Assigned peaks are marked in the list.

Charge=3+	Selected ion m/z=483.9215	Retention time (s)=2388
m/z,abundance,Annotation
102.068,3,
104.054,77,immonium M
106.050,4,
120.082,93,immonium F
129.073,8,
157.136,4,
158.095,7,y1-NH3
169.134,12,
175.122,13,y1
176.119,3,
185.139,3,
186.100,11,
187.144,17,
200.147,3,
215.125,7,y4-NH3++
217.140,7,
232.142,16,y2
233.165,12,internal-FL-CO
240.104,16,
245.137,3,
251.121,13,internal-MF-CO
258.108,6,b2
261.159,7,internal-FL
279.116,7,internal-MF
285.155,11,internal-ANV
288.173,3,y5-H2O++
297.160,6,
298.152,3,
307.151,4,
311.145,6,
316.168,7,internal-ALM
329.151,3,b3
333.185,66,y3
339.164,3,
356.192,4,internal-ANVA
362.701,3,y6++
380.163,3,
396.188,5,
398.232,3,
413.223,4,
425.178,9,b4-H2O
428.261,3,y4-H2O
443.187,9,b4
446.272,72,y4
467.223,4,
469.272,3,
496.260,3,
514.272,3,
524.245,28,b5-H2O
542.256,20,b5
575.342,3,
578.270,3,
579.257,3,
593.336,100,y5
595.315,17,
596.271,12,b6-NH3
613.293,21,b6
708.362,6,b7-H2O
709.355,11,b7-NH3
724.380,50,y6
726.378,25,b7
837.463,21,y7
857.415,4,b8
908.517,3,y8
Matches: {"EQANVALMFLTGR": "confident, 99%"}
Modifications: none; Chemical formula: C63H104N18O19S; Calculated monoisotopic mass: 1448.7446 Da; Error: -1.3 ppm; Share of listed intensity explained: 81%; Taxon: Escherichia coli; Residues whose order the peaks leave open: E1-Q2

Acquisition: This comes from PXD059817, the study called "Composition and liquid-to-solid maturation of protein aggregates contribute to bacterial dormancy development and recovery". The sample comes from Escherichia coli. Cells lysed by homogenizer and sonication; aggregate pellet washed with Triton X-100/deoxycholate, solubilized in 8 M urea, reduced, alkylated, trypsin digested, C18 cleaned; nano-LC C18 reverse phase, Q Exactive HF positive mode DDA top 10. The digesting enzyme was trypsin. For these measurements the instrument was Q Exactive HF.